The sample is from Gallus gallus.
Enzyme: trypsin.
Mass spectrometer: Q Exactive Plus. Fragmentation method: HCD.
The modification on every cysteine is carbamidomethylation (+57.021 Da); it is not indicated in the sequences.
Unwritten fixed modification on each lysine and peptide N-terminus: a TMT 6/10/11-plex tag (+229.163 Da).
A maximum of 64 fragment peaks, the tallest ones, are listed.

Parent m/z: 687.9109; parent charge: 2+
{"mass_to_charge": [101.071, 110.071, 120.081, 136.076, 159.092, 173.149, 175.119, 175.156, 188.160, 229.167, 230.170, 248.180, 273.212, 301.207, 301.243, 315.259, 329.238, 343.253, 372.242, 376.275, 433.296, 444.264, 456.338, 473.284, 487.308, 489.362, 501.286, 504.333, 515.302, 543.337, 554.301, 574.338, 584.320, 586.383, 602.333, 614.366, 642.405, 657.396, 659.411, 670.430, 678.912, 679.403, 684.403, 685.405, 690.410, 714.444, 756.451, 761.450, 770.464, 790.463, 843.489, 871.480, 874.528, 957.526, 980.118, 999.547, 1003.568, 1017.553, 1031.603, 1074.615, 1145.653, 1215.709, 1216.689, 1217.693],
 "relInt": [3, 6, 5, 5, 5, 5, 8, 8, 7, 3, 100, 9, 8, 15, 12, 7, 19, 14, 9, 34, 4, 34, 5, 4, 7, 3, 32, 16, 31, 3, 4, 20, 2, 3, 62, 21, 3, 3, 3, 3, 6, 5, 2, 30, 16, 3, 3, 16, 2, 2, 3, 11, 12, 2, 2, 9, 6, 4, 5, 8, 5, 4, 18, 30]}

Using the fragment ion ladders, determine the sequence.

The precursor appears at m/z 687.9109 with charge 2+; its neutral mass is 1373.807 Da.

Beginning at water plus a proton (19.018), read the y ions from the C-terminus:
y1 376.275: +357.257 = K(+229.16)
y2 504.333: +128.058 = Q
y3 690.410: +186.077 = W
y4 761.450: +71.040 = A
y5 874.528: +113.078 = L/I
y6 1003.568: +129.040 = E
y7 1074.615: +71.047 = A
End of the y ladder to MH+: 300.20 = A with the terminal +229.16

For the b series, read from the N-terminus and start from a proton (1.007):
b1 301.207: +300.200 = A with the terminal +229.16
b2 372.242: +71.035 = A
b3 501.286: +129.044 = E
b4 614.366: +113.080 = L/I
b5 685.405: +71.039 = A
b6 871.480: +186.075 = W
b7 999.547: +128.067 = Q
Step from the final b ion to the whole peptide (MH+ - H2O): 357.26 = K(+229.16)

matched_peptide = AAELAWQK; calculated_mass = 1373.807 Da. Telling L from I takes more than these masses.

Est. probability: 99%
Annotation: 230.170 [whole tag]; 376.275 [y1]; 501.286 [b3]; 685.405 [b5]; 614.366 [b4]; 690.410 [y3]; 504.333 [y2]; 761.450 [y4]; 301.207 [b1]; 874.528 [y5]; 871.480 [b6]; 372.242 [b2]; 999.547 [b7]; 1074.615 [y7]; 273.212 [a1]; 487.308 [y2-NH3]; 678.912 [p-H2O++]; 1003.568 [y6]; 679.403 [p-NH3++]; 159.092 [immonium W]; 473.284 [a3]; 843.489 [a6]; 101.071 [immonium Q]